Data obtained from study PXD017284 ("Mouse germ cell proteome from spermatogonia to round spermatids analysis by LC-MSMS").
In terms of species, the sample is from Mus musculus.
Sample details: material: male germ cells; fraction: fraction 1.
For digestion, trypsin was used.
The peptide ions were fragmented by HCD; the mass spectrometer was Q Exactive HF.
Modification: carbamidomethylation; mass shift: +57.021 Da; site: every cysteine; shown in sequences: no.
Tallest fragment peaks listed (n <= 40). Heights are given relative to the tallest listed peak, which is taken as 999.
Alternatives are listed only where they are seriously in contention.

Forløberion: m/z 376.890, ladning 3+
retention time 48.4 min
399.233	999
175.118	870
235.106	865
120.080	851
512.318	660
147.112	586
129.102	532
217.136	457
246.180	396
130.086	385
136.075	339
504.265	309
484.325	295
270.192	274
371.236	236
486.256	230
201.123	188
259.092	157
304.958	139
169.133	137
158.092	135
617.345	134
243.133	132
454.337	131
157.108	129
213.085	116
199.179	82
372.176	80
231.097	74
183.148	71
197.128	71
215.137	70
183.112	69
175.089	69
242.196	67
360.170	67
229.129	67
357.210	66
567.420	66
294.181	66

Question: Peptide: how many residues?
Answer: Residues: 9.

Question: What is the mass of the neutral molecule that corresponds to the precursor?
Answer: 1127.648 Da, i.e. (m/z − 1.00728) × 3.

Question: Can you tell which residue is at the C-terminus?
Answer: Lysine, written K.

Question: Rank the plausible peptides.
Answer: RIELLEEVK
Match confidence: 99%
Not ruled out: n/a

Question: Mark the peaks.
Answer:
y1-H2O 129.102
y1-NH3 130.086
y1 147.112
internal-IE-CO 215.137
internal-EE-CO 231.097
a2 242.196
internal-IE 243.133
y2 246.180
internal-EE 259.092
b2 270.192
y3-H2O 357.210
a3 371.236
internal-LEE 372.176
b3 399.233
a4 484.325
y4-H2O 486.256
y4 504.265
b4 512.318
y5 617.345

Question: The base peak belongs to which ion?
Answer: The peak at m/z 399.233 belongs to b3, i.e. the first 3 residues (RIE), charge 1+.

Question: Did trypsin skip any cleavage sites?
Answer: Yes, 1; the enzyme did not cut after R1.

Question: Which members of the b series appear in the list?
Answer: b2, b3 and b4.